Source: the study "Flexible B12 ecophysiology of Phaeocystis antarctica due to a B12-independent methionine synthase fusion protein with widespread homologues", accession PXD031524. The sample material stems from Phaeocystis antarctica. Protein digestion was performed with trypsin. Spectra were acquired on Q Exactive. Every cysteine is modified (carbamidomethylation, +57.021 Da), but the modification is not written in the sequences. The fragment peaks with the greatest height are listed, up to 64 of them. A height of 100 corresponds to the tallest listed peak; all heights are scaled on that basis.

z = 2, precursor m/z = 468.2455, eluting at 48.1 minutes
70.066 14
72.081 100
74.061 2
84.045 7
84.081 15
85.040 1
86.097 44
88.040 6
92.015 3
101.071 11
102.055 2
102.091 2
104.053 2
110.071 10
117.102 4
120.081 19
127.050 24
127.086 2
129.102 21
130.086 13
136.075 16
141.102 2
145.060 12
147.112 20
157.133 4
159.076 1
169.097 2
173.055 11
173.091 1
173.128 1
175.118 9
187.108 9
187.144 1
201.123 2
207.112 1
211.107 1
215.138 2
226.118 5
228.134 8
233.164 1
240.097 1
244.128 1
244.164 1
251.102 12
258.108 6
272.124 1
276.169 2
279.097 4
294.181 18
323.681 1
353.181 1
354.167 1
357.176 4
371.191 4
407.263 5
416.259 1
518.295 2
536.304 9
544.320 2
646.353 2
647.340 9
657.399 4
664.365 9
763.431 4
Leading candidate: GDVQEIFK
Match confidence: 99%
Could also be: nothing close
Molecular formula: C42H66N10O14 | Bond coverage: 6 of 7 | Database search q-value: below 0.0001 | Precursor neutral mass: 934.476 Da
Assigned peaks: imm. V = 72.081, imm. E-H2O = 84.045, imm. K-NH3 = 84.081, imm. L/I = 86.097, imm. D = 88.040, imm. Q = 101.071, imm. E = 102.055, imm. F = 120.081, y(1)-H2O = 129.102, y(1)-NH3 = 130.086, a(2) = 145.060, y(1) = 147.112, b(2) = 173.055, int VQ = 228.134, int QE-H2O = 240.097, a(3) = 244.128, int QE = 258.108, b(3) = 272.124, y(2)-H2O = 276.169, y(2) = 294.181, y(5)-H2O(2+) = 323.681, int QEI-H2O = 353.181, int VQE = 357.176, int QEI = 371.191, y(3) = 407.263, y(4)-H2O = 518.295, y(4) = 536.304, y(5)-H2O = 646.353, y(5)-NH3 = 647.340, y(5) = 664.365, y(6) = 763.431